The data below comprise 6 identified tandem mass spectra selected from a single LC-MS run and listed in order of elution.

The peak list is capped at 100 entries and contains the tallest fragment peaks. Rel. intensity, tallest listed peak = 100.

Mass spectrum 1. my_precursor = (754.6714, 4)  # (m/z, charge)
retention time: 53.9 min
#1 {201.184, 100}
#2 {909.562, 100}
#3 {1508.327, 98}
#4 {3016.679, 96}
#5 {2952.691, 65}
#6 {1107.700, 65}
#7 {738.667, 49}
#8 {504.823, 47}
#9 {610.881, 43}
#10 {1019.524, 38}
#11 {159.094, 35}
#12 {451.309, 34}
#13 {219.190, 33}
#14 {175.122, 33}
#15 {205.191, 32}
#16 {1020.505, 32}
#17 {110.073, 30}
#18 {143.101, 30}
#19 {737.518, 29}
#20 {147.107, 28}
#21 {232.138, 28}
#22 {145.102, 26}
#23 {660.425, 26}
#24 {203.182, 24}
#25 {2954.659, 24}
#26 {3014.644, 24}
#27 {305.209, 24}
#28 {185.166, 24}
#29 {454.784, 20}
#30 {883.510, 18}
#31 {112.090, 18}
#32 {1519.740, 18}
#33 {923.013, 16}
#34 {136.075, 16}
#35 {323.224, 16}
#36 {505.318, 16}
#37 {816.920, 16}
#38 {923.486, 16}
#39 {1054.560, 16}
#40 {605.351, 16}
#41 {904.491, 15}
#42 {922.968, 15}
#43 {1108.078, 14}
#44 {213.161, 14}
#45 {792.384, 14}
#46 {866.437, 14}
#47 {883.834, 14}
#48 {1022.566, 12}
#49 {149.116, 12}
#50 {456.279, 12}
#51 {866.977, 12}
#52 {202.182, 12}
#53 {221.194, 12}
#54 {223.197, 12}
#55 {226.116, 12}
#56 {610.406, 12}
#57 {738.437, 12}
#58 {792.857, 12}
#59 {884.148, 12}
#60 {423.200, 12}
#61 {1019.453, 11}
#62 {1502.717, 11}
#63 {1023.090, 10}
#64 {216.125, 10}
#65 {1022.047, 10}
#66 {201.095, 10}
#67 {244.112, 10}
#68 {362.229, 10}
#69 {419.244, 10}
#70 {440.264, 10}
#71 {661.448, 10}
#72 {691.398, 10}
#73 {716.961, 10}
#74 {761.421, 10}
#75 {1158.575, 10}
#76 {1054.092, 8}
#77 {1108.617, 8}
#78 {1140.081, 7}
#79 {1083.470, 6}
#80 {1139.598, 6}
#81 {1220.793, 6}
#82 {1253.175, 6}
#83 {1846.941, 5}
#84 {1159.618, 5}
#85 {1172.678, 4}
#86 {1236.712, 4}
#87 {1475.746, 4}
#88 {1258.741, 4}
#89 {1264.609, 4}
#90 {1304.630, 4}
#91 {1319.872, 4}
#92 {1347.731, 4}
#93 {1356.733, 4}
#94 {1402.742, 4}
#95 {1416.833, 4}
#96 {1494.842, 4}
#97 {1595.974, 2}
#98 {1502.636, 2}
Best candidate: (itraq8)-K(itraq8)GDVVIVLTGWRPGSGFTNTM(ox)R
Match confidence: strong, 90%
Intensity explained: 21%
Assigned peaks: {"imm. W": 159.094, "y1": 175.122, "y3": 423.200, "b4++": 504.823, "b7++": 660.425, "b8++": 716.961, "b1": 737.518, "y14++": 792.384, "b3": 909.562, "y10": 1083.470, "b5": 1107.700, "y21++": 1140.081, "b6": 1220.793, "b7": 1319.872, "y14-CH4SO": 1519.740}

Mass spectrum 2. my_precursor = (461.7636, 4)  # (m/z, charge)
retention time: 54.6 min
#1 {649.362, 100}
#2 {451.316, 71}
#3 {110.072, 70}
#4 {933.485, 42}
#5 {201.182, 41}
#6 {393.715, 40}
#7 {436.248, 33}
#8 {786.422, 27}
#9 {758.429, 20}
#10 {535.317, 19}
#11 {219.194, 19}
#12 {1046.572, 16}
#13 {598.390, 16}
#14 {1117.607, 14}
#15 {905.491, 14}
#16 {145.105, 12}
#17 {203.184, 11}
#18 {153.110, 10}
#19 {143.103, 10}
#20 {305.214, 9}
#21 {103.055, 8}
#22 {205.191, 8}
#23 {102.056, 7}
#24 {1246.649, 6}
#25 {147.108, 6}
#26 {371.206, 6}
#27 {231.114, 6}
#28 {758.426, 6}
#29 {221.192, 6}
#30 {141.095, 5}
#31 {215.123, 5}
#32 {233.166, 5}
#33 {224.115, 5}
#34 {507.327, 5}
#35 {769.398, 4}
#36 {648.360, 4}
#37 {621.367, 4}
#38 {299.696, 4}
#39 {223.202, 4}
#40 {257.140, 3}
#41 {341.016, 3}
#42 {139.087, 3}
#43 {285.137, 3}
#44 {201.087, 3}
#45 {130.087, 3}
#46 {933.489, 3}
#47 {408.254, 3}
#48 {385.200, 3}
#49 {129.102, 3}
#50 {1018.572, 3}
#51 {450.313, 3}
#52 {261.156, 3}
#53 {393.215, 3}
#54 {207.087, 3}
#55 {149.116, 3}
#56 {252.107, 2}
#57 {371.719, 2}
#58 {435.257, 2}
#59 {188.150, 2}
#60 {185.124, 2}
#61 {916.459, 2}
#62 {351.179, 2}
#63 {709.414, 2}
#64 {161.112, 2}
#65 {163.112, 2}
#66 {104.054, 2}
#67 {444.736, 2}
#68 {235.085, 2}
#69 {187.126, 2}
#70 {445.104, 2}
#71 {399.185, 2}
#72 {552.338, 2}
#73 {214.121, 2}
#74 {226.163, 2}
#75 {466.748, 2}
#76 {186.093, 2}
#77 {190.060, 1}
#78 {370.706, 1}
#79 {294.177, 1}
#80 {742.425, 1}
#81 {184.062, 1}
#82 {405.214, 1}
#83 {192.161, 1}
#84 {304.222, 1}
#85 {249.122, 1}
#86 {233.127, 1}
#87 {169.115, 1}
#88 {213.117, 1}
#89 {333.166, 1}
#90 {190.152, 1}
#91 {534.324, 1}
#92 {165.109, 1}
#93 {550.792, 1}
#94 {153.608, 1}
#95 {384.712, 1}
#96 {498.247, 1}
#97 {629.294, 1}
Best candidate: (itraq8)-MVNHFIAEFK(itraq8)
Match confidence: very strong, 99%
Intensity explained: 63%
Assigned peaks: {"imm. E": 102.056, "imm. M": 104.054, "imm. H": 110.072, "int AE": 201.087, "int NH-CO": 224.115, "y1++": 226.163, "int FI-CO": 233.166, "int NH": 252.107, "int FI": 261.156, "y2++": 299.696, "tag ion": 305.214, "int VNH": 351.179, "b4-H2O++": 384.712, "b4-NH3++": 385.200, "b4++": 393.715, "a1": 408.254, "b1": 436.248, "y1": 451.316, "int VNHF": 498.247, "a2": 507.327, "b2": 535.317, "b7-NH3++": 550.792, "y2": 598.390, "a3": 621.367, "b3": 649.362, "y3-H2O": 709.414, "a4": 758.426, "b4-NH3": 769.398, "b4": 786.422, "a5": 905.491, "b5-NH3": 916.459, "b5": 933.489, "a6": 1018.572, "b6": 1046.572, "b7": 1117.607, "b8": 1246.649}

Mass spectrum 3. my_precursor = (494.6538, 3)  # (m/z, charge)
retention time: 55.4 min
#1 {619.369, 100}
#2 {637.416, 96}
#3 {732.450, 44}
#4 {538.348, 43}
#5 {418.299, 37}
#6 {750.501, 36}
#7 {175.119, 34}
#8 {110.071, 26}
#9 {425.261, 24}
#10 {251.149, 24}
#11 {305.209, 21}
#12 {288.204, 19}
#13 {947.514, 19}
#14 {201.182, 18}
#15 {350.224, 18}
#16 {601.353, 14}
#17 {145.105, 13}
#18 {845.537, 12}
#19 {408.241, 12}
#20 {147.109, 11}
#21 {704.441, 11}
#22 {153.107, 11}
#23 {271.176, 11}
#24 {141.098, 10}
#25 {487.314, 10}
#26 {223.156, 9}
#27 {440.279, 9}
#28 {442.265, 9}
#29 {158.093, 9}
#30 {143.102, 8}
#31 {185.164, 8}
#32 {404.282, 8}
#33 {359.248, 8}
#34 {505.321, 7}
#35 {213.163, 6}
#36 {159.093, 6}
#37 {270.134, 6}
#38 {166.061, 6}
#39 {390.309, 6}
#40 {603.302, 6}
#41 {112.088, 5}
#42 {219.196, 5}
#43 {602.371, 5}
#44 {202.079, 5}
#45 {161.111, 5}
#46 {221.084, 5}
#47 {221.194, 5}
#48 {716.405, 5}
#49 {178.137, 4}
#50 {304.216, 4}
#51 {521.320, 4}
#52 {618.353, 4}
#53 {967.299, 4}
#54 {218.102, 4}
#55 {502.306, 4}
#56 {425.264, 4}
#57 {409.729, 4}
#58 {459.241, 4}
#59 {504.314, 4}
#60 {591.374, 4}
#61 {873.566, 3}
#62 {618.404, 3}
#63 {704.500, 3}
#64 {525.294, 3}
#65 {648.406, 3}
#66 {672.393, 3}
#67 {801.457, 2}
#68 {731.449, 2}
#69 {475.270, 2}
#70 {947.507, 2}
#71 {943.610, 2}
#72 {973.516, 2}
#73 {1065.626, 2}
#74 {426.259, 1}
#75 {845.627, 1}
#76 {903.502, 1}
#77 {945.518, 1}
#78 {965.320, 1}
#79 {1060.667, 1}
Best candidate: (itraq8)-ISNLIVLHLR
Match confidence: very strong, 99%
Intensity explained: 64%
Assigned peaks: {"imm. H": 110.071, "imm. R-NH3": 112.088, "y1-NH3": 158.093, "y1": 175.119, "int LH-CO": 223.156, "int LH": 251.149, "y2-NH3": 271.176, "y2": 288.204, "a1": 390.309, "y3-NH3": 408.241, "b1": 418.299, "y3": 425.261, "b2-H2O": 487.314, "b2": 505.321, "y4-NH3": 521.320, "y4": 538.348, "a3": 591.374, "b3-H2O": 601.353, "b3": 619.369, "y5": 637.416, "b4": 732.450, "y6": 750.501, "b5": 845.537}

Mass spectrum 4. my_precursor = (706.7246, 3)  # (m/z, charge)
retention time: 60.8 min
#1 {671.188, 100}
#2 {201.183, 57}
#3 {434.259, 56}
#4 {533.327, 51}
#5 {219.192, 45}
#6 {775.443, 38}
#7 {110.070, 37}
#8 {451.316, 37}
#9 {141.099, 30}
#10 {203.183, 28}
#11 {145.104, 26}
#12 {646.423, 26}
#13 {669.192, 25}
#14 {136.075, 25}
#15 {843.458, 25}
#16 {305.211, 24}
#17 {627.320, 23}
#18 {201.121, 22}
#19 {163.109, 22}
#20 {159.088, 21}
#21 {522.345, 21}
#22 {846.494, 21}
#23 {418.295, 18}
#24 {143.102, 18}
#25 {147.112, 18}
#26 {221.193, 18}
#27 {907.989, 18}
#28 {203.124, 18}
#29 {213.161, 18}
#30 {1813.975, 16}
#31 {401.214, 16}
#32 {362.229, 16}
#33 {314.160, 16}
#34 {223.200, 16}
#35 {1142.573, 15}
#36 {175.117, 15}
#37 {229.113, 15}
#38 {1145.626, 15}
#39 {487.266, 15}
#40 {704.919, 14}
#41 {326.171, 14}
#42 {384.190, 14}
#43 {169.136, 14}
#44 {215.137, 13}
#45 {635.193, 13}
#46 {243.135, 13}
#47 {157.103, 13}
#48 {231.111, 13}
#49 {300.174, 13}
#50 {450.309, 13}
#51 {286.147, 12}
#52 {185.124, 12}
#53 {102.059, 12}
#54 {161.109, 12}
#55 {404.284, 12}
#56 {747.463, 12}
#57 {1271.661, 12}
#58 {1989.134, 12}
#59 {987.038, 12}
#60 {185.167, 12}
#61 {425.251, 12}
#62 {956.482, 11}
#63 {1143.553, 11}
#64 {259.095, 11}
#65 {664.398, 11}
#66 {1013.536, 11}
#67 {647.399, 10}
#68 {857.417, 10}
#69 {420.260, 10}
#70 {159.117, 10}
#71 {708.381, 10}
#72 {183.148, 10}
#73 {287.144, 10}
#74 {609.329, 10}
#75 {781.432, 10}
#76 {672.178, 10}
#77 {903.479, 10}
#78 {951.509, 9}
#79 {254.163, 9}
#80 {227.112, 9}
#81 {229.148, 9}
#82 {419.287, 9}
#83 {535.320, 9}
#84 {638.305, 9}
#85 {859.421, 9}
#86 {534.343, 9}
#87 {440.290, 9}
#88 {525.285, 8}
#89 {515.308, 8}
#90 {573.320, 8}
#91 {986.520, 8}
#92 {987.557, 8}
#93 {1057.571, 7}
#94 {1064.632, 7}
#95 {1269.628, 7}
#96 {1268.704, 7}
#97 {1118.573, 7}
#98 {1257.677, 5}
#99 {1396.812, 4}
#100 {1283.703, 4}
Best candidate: (itraq8)-EVLEALGEVMVSRPRE
Match confidence: strong, 90%
Intensity explained: 22%
Assigned peaks: {"y2-H2O": 286.147, "tag ion": 305.211, "y5-NH3++": 314.160, "y3-NH3": 384.190, "y3": 401.214, "b1": 434.259, "y8++": 487.266, "b2-H2O": 515.308, "b2": 533.327, "y5-NH3": 627.320, "b4": 775.443, "b5": 846.494, "y7-NH3": 857.417, "b14++": 907.989, "y8-NH3": 956.482, "y10-NH3": 1142.573, "b8": 1145.626}

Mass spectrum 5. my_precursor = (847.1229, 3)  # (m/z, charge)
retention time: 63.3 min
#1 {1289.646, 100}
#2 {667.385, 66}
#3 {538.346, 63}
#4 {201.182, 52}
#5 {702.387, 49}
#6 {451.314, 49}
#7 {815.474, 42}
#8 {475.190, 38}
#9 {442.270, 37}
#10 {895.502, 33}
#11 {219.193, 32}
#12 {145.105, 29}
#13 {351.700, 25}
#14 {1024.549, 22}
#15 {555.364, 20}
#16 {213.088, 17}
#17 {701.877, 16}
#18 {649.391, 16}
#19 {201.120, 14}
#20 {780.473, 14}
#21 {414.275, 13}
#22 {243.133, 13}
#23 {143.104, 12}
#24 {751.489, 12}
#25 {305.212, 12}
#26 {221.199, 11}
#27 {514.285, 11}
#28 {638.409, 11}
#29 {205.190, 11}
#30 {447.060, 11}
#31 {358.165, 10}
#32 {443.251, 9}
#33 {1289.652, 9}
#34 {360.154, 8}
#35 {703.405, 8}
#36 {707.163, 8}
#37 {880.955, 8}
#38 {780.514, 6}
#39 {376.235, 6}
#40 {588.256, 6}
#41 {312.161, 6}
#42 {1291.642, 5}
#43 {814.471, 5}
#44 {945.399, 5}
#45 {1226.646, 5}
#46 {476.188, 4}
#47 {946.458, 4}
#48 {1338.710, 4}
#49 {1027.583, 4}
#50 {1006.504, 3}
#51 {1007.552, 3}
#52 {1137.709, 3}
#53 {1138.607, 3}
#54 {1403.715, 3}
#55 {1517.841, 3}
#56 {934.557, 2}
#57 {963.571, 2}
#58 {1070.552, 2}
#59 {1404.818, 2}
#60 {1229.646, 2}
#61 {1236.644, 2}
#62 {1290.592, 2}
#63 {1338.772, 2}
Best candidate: (itraq8)-HLM(ox)LPDFDLLEDIESK(itraq8)
Match confidence: very strong, 99%
Intensity explained: 53%
Assigned peaks: {"int PD": 213.088, "int LE": 243.133, "tag ion": 305.212, "b3++": 351.700, "int PDF": 360.154, "a1": 414.275, "b1": 442.270, "y1": 451.314, "b6++": 514.285, "y2": 538.346, "b2": 555.364, "y3-H2O": 649.391, "y3": 667.385, "b9++": 701.877, "b3": 702.387, "y4": 780.473, "b4": 815.474, "y5": 895.502, "y6": 1024.549, "b8": 1289.652}

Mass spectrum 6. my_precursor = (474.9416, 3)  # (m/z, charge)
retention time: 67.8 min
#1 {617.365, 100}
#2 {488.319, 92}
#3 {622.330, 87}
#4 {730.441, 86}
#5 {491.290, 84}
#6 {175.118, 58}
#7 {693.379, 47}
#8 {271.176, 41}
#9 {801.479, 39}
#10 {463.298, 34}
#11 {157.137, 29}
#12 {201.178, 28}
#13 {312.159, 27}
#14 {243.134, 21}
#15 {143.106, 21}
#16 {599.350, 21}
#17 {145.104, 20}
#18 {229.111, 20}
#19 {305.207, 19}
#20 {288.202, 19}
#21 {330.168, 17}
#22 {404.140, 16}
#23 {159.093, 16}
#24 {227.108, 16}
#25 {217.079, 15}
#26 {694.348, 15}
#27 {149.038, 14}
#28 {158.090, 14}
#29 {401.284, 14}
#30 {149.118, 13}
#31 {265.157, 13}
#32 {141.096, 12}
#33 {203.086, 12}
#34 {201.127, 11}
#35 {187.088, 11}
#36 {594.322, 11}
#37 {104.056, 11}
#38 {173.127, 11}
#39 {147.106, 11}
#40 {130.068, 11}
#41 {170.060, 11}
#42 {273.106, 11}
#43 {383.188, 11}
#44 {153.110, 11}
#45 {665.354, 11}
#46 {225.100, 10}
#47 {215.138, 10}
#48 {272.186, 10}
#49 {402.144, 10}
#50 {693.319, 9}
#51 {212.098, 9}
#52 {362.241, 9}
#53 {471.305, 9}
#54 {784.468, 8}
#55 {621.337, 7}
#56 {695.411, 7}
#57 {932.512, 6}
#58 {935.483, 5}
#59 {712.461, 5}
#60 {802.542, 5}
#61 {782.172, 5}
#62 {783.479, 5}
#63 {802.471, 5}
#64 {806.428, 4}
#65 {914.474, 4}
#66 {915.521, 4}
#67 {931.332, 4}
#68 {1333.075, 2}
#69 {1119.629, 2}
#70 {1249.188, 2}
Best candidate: (itraq8)-WMALESILR
Match confidence: very strong, 99%
Intensity explained: 57%
Assigned peaks: {"y1-NH3": 158.090, "imm. W": 159.093, "y1": 175.118, "int MA": 203.086, "int LE-CO": 215.138, "int ES": 217.079, "int LE": 243.134, "y2-NH3": 271.176, "y2": 288.202, "y3": 401.284, "a1": 463.298, "y4": 488.319, "b1": 491.290, "y5-H2O": 599.350, "y5": 617.365, "b2": 622.330, "y6": 730.441, "y7-H2O": 783.479, "y7": 801.479, "y8": 932.512, "b5": 935.483}

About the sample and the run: organism=Homo sapiens. Recorded for this sample: strain: Calu-3; material: cells. The digestion used trypsin. Recorded on TripleTOF 5600.